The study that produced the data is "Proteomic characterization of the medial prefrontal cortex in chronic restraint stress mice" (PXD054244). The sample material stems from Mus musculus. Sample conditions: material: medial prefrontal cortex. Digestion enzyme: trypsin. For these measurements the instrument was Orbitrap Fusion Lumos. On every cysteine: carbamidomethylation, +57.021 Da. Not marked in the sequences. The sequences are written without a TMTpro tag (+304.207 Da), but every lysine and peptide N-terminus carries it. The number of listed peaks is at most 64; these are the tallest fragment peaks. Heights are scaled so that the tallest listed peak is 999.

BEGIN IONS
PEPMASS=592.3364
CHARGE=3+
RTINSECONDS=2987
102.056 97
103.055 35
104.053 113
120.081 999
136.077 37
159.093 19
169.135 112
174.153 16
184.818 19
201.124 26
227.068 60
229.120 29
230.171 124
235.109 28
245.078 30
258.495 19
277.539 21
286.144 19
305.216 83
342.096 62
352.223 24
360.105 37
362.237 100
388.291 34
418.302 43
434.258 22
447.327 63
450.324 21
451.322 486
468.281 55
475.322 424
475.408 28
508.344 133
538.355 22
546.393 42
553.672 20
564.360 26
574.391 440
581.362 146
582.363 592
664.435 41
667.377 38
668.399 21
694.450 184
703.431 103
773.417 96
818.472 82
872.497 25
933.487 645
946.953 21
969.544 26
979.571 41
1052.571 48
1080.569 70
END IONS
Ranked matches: {"GLVEDDFLMK": 0.99}
Modified residues: only the fixed ones; Molecular formula: C68[13C]14H133N13[15N]4O23S; Mass error: +2.3 ppm; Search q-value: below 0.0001; Measured neutral mass: 1773.987 Da; Order taken from the database: none
Peak labels:
| m/z | ion |
|---|---|
| 451.322 | y1 |
| 582.363 | y2 |
| 362.237 | b1 |
| 475.322 | b2 |
| 574.391 | b3 |
| 703.431 | b4 |
| 818.472 | b5 |
| 933.487 | b6 |
| 1080.569 | b7 |
| 447.327 | a2 |
| 546.393 | a3 |
| 201.124 | internal-VE-CO |
| 227.068 | internal-ED-H2O |
| 229.120 | internal-VE |
| 245.078 | internal-ED |
| 342.096 | internal-EDD-H2O |
| 360.105 | internal-EDD |
| 102.056 | immonium E |
| 104.053 | immonium M |
| 120.081 | immonium F |
| 305.216 | cleaved tag |